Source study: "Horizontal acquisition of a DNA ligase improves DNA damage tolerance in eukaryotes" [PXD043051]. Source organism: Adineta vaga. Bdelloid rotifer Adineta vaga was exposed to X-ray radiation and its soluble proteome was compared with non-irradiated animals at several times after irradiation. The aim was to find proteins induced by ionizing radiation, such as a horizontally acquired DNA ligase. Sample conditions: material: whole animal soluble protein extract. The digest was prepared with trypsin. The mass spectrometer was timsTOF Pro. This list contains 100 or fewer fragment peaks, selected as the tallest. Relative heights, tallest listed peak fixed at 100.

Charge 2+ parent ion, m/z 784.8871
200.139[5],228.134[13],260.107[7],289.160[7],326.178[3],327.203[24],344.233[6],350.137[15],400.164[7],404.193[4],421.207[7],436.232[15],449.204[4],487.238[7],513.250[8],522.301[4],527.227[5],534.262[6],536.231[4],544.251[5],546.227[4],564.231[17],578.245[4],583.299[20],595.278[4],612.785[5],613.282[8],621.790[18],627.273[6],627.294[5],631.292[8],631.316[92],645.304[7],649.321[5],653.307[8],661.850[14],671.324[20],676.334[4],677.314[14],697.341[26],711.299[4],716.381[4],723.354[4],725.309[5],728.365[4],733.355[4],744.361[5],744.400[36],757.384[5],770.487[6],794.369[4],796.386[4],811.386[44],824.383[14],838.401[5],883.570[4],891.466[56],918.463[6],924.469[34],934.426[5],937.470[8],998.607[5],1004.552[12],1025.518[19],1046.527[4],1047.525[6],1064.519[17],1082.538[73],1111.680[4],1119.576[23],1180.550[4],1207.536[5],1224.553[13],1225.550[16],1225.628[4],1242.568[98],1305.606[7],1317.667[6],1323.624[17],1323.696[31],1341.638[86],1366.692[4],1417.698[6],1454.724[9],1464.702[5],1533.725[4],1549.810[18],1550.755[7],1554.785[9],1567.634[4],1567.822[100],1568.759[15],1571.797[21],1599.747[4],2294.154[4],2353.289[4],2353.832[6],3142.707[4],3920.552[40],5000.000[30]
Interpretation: NIVC(+57.02)GTLNNFFNR - 99%
PTMs: carbamidomethylation on C4
Chemical formula: C68H105N21O20S
Mass error: +2.0 ppm
Bond coverage: 11 of 12
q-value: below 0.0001
Observed mass: 1567.760 Da
What each peak is: 289.160 -> y(2), 436.232 -> y(3), 583.299 -> y(4), 697.341 -> y(5), 811.386 -> y(6), 924.469 -> y(7), 1025.518 -> y(8), 1082.538 -> y(9), 1242.568 -> y(10), 621.790 -> y(10)(2+), 1341.638 -> y(11), 671.324 -> y(11)(2+), 1454.724 -> y(12), 228.134 -> b(2), 327.203 -> b(3), 487.238 -> b(4), 544.251 -> b(5), 645.304 -> b(6), 1064.519 -> y(9)-H2O, 1224.553 -> y(10)-H2O, 1225.550 -> y(10)-NH3, 612.785 -> y(10)-H2O(2+), 1323.624 -> y(11)-H2O, 527.227 -> b(5)-NH3, 627.294 -> b(6)-H2O, 200.139 -> a(2), 1568.759 -> precursor, 260.107 -> VC(+57.02) internal, 613.282 -> y(10)-H2O(2+) 13C